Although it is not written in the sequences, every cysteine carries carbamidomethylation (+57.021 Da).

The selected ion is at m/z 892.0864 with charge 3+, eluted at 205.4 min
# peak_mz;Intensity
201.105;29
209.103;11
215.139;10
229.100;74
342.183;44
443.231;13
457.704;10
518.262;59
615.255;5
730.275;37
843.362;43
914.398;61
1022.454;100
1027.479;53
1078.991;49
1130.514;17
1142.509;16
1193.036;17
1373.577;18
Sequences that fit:
* HADAGYDIAIDCAKEQGLDLPMITG (strong, 90%)
PTMs: only the fixed ones; Calculated monoisotopic mass: 2673.2415 Da; Backbone bonds with an ion: 11 of 24; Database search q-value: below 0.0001; Organism: Pseudomonas putida; Stretches of unproven order: H1-A2, D3-Y6, C12-A13, K14-D19, P21-M22, I23-G25
Marked peaks:
518.262 y5
209.103 b2
615.255 b6
730.275 b7
843.362 b8
914.398 b9
457.704 b9(2+)
1027.479 b10
1142.509 b11
1373.577 b13
1022.454 b19(2+)
1078.991 b20(2+)
1193.036 b22(2+)
201.105 PM-CO internal
215.139 IT internal
229.100 PM internal
342.183 LPM internal
443.231 PMIT internal

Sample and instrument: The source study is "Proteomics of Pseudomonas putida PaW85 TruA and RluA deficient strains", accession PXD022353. Sampled organism(s): Pseudomonas putida KT2440. Conditions of this sample: strain: PaW85 (KT2440 isogenic); material: whole cells; genotype: truA deletion; medium: M9 glucose + casamino acids; time: mid-log phase. Proteolysis was carried out with trypsin. The mass spectrometer was LTQ Orbitrap XL.